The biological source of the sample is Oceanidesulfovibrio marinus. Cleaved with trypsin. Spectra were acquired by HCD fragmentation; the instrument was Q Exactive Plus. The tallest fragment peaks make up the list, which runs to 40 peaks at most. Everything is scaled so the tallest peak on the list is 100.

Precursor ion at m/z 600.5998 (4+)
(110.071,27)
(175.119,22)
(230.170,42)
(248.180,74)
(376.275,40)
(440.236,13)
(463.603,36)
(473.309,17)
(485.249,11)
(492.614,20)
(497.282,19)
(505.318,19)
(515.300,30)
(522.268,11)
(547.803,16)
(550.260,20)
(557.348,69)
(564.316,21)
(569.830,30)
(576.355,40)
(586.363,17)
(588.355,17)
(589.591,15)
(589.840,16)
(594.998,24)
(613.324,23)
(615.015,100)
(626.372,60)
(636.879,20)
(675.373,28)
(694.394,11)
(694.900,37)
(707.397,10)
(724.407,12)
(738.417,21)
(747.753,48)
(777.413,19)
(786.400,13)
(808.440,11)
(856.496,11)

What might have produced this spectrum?
(+229.16)-VLDLADRDTPEK(+229.16)PDK(+229.16)
Probability correct: 99%

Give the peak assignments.
376.28 → y1
588.36 → y3
473.31 → y4++
586.36 → y6++
636.88 → y7++
694.39 → y8++
515.30 → y9+++
615.02 → y12+++
557.35 → b3
856.50 → b6
564.32 → b8++
675.37 → b14+++
230.17 → tag ion

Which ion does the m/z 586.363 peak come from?
m/z 586.363, ion y6++, the last 6 residues (PEKPDK), charge 2+.

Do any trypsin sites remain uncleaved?
The chain stayed uncut after R7, which makes 1.